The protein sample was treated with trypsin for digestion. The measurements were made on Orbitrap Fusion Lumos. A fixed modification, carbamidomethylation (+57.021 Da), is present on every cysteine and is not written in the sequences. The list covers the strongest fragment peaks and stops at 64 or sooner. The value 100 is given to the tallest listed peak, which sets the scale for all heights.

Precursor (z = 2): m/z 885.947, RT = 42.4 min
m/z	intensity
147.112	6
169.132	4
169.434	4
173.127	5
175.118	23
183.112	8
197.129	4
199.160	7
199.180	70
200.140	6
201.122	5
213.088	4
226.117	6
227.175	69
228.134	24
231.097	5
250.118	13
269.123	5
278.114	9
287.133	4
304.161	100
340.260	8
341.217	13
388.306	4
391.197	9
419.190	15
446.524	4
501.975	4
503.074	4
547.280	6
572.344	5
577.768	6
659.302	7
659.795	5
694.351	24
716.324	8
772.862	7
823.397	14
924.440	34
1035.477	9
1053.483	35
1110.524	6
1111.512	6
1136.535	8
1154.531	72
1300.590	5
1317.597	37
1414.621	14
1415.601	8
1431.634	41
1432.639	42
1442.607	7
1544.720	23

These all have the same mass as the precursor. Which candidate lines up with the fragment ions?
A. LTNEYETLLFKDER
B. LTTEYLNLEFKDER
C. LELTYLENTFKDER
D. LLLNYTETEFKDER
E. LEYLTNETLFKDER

Answer D: LLLNYTETEFKDER.

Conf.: 99%
Peak annotations: {"175.118": "y1", "304.161": "y2", "419.190": "y3", "547.280": "y4", "694.351": "y5", "823.397": "y6", "924.440": "y7", "1053.483": "y8", "1154.531": "y9", "577.768": "y9^2+", "1317.597": "y10", "659.302": "y10^2+", "1431.634": "y11", "716.324": "y11^2+", "1544.720": "y12", "772.862": "y12^2+", "227.175": "b2", "340.260": "b3", "287.133": "y2-NH3", "1035.477": "y8-H2O", "1136.535": "y9-H2O", "1414.621": "y11-NH3", "199.180": "a2", "200.140": "int(LN-CO)", "213.088": "int(TE-H2O)", "228.134": "int(LN)", "231.097": "int(TE)", "250.118": "int(NY-CO)", "278.114": "int(NY)", "341.217": "int(LLN)", "391.197": "int(LNY)", "1432.639": "y11 isotope"}